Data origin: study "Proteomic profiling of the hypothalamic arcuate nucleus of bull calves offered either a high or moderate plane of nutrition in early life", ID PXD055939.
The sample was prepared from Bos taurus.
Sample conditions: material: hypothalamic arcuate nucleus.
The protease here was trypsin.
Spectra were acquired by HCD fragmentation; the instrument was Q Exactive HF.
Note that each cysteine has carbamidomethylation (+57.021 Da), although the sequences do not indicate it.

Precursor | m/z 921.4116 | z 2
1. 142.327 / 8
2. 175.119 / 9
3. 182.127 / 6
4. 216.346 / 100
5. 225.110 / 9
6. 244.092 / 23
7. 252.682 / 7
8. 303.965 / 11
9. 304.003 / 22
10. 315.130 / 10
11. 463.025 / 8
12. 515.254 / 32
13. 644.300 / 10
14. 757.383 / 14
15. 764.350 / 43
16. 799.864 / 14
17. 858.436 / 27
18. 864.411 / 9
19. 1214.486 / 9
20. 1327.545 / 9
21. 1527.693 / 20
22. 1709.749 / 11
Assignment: DQAPEGKDEDLEPQDR (confidence 90%)
Mods: none
Chemical formula: C74H116N22O33
Theoretical neutral mass: 1840.8075 Da
Mass error: +0.6 ppm
Matched intensity: 45%
Bond coverage: 6 of 15
Species: Bos taurus
Neutral mass: 1840.809 Da
Explained peaks:
764.350 y13(2+)
515.254 y4
244.092 b2
1527.693 y13
799.864 y14(2+)
757.383 y6
1709.749 y15-NH3
644.300 y5
315.130 b3
175.119 y1